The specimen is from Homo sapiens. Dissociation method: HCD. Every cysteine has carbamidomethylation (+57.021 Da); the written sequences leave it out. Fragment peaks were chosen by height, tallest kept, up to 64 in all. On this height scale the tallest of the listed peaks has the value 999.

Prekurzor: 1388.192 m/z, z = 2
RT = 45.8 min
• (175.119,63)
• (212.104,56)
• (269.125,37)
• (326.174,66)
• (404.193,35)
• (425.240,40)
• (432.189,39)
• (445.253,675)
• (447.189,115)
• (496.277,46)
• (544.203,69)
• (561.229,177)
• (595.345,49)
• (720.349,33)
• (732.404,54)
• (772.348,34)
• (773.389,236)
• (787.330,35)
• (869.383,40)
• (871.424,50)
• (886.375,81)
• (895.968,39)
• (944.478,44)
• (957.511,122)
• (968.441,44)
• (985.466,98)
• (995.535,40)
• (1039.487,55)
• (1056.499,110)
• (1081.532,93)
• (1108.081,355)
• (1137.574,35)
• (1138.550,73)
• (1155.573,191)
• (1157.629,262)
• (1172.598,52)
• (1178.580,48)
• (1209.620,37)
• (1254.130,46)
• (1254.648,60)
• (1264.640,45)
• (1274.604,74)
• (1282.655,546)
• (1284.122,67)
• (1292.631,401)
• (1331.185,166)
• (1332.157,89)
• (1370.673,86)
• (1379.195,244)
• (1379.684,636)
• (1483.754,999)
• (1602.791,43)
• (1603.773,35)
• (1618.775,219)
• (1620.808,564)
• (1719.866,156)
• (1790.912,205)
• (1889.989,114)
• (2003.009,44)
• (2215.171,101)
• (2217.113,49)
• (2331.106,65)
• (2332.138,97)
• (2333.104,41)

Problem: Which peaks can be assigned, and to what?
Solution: 175.119 (y1), 445.253 (y4), 773.389 (y8), 957.511 (y10), 1157.629 (y12), 1483.754 (y16), 1620.808 (y17), 1719.866 (y18), 1790.912 (y19), 895.968 (y19++), 1889.989 (y20), 2215.171 (y23), 1108.081 (y23++), 1172.598 (y24++), 1254.130 (y25++), 1282.655 (y26++), 1331.185 (y27++), 212.104 (b2), 269.125 (b3), 432.189 (b4), 561.229 (b5), 787.330 (b7), 985.466 (b9), 1056.499 (b10), 1155.573 (b11), 1292.631 (b12), 1618.775 (b16), 2003.009 (b20), 2331.106 (b24), 1254.648 (y13-H2O), 1602.791 (y17-H2O), 1603.773 (y17-NH3), 544.203 (b5-NH3), 869.383 (b8-NH3), 968.441 (b9-NH3), 1039.487 (b10-NH3), 1137.574 (b11-H2O), 1138.550 (b11-NH3), 1274.604 (b12-H2O), 404.193 (a4), 1264.640 (a12), 1379.195 (parent-H2O++), 1379.684 (parent-NH3++), 326.174 (int(PEV)), 425.240 (int(PEVV)), 447.189 (int(PGYE)), 496.277 (int(PEVVA)), 595.345 (int(PEVVAV))

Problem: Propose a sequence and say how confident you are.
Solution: NPGYEPEVVAVHPGGDTVAIGGVDGNVR
How sure: 99%
Other possibilities: nothing close

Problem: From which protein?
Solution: WD repeat-containing protein 1 (WDR1, O75083), residues 443 to 470.

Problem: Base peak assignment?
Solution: m/z 1483.754 is due to y16, that is, the last 16 residues (PGGDTVAIGGVDGNVR), charge 1+.

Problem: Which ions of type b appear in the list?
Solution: b2, b3, b4, b5, b7, b9, b10, b11, b12, b16, b20 and b24.